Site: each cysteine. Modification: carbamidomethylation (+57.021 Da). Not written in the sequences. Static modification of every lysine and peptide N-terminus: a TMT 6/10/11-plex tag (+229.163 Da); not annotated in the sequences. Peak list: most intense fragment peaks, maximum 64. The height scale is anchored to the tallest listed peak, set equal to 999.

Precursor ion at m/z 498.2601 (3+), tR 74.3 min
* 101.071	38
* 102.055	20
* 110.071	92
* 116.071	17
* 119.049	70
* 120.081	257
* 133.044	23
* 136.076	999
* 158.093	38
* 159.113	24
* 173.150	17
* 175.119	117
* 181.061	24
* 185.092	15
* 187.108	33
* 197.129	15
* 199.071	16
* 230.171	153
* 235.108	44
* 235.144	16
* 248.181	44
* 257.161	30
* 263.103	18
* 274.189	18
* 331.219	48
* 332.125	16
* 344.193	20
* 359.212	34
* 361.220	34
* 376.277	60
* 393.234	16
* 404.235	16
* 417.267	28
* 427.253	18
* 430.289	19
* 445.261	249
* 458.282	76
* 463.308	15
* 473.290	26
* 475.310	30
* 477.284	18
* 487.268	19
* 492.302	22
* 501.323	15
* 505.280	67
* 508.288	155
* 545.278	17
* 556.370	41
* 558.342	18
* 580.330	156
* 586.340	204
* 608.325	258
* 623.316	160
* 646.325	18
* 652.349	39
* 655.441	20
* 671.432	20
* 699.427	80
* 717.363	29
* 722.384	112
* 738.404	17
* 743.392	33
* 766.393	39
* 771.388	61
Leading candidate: TNYYVDFSVR 99%
Modified residues: only the fixed ones; Chemical formula: C66[13C]4H102N15[15N]O20; Observed mass: 1491.758 Da; Order taken from the database: none
Interpreted peaks: 120.081 is imm(F), 136.076 is imm(Y), 158.093 is y1-NH3, 159.113 is internal SV-CO, 175.119 is y1, 187.108 is internal SV, 230.171 is cleaved tag, 235.108 is internal FS, 257.161 is y2-NH3, 263.103 is internal DF, 274.189 is y2, 331.219 is b1, 344.193 is y3-NH3, 361.220 is y3, 417.267 is a2, 427.253 is b2-H2O, 445.261 is b2, 508.288 is y4, 580.330 is a3, 608.325 is b3, 623.316 is y5, 722.384 is y6, 743.392 is a4, 771.388 is b4

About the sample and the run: Species of origin: Canis lupus. Sample conditions: material: serum. For digestion, trypsin was used. Run on Q Exactive.